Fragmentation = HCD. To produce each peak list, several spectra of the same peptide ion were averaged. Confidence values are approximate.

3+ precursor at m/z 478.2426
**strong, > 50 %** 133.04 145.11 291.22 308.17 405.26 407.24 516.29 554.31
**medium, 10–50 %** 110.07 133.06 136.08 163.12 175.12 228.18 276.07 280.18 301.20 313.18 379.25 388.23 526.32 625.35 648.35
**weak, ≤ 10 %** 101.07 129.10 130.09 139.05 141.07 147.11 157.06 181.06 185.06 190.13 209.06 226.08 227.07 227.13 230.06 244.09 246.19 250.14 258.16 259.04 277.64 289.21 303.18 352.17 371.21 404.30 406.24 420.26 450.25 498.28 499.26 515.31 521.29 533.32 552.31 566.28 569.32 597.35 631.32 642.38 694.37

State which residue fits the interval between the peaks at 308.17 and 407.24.
The residue matching the gap of 99.07 is valine (V), residue mass 99.07.

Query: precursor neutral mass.
It comes to 1431.706 Da, via (m/z − 1.00728) × 3.

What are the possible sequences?
[iTRAQ4plex]-YVFAC[Carbamidomethyl]DQNK[iTRAQ4plex] (near certain)

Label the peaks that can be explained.
mz,ion
291.22,y1
405.26,y2
533.32,y3
648.35,y4
308.17,b1
407.24,b2
554.31,b3
625.35,b4
388.23,y2-NH3
515.31,y3-H2O
516.29,y3-NH3
631.32,y4-NH3
280.18,a1
379.25,a2
526.32,a3
597.35,a4
244.09,internal-DQ
276.07,internal-C[Carbamidomethyl]D
101.07,imm(Q)
133.04,imm(C(cam))
136.08,imm(Y)
145.11,cleaved tag

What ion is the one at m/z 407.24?
It is b2 at m/z 407.24: the first 2 residues (YV), charge 1+.